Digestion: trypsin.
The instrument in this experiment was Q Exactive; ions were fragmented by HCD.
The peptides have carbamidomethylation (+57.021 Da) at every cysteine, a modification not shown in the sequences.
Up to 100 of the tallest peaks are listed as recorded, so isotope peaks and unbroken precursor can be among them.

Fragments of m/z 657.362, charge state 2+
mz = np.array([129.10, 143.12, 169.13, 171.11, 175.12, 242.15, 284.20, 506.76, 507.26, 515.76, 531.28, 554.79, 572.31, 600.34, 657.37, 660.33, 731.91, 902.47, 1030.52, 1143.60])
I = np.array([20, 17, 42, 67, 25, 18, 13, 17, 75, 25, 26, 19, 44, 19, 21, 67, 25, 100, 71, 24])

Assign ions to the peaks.
175.12 y(1)+ +R, 531.28 y(4)+ +DLQ, 660.33 y(5)+ +E, 902.47 y(6)+ +K[GG], 1030.52 y(7)+ +Q, 515.76 y(7)++, 1143.60 y(8)+ +I, 572.31 y(8)++, 171.11 b(2)+ +VA, 284.20 b(3)+ +I, 506.76 y(7)-H2O++, 507.26 y(7)-NH3++, 143.12 a(2)+, 242.15 IQ internal

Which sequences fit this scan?
VAIQK[GG]EDLQR
Conf.: almost certain, 99%